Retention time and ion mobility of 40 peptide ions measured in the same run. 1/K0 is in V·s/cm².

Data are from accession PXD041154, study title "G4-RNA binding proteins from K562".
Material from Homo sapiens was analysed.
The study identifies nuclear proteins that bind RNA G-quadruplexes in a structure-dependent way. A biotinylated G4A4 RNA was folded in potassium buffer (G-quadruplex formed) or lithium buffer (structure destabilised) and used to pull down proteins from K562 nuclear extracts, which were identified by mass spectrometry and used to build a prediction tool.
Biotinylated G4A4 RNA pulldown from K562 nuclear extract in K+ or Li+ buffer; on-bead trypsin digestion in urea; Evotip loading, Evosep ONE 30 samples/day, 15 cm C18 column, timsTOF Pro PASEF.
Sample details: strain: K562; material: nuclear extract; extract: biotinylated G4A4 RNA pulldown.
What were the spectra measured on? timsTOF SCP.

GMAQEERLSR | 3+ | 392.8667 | 11.2 min | 0.711
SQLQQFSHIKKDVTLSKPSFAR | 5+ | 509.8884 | 20.8 min | 0.835
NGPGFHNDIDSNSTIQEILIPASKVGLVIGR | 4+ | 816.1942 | 40.7 min | 1.033
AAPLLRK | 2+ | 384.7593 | 16.4 min | 0.724
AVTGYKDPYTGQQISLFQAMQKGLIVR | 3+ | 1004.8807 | 35.7 min | 1.201
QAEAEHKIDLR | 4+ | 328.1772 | 10.6 min | 0.671
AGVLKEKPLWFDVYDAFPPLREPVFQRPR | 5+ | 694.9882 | 39.0 min | 0.953
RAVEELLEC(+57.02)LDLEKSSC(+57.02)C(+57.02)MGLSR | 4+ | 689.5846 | 34.0 min | 0.880
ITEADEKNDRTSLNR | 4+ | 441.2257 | 9.4 min | 0.753
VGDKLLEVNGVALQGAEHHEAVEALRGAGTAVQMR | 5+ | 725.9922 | 29.1 min | 0.982
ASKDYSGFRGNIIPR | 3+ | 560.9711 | 18.7 min | 0.874
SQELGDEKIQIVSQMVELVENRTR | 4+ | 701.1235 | 42.0 min | 0.951
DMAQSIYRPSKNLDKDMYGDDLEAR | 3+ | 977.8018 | 23.9 min | 1.022
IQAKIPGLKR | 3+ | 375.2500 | 15.1 min | 0.721
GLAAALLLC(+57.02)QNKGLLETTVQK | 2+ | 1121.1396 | 34.4 min | 1.325
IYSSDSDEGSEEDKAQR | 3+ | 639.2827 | 9.7 min | 0.835
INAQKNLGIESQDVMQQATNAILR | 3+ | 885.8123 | 35.8 min | 0.979
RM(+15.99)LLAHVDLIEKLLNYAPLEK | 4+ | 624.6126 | 40.3 min | 0.935
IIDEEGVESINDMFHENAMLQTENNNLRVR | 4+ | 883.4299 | 36.2 min | 1.051
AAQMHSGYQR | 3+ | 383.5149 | 7.1 min | 0.687
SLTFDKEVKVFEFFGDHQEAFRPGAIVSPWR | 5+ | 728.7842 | 40.7 min | 0.998
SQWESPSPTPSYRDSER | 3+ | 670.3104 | 17.0 min | 0.834
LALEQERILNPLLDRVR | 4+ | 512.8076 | 31.2 min | 0.818
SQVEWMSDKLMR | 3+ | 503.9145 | 26.2 min | 0.791
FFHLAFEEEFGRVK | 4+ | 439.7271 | 32.0 min | 0.757
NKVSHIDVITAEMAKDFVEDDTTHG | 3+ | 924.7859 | 31.7 min | 1.017
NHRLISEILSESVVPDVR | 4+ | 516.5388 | 31.8 min | 0.819
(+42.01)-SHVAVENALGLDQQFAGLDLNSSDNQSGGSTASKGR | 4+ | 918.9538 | 34.5 min | 1.049
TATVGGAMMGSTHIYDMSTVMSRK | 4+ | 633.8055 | 27.9 min | 0.890
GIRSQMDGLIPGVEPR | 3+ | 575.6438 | 27.1 min | 0.839
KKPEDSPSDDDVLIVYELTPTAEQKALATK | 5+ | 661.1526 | 31.6 min | 0.920
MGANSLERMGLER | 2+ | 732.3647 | 22.0 min | 0.990
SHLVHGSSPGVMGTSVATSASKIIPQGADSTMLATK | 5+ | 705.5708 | 26.9 min | 1.007
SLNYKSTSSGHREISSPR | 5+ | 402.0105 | 10.1 min | 0.744
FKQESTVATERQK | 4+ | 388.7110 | 7.6 min | 0.716
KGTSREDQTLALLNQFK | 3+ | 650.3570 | 29.0 min | 0.863
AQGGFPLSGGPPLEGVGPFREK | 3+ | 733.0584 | 32.5 min | 0.872
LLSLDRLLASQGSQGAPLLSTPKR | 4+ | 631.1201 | 33.7 min | 0.910
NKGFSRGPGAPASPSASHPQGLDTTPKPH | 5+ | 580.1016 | 12.5 min | 0.896
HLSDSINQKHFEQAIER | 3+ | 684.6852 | 18.4 min | 0.921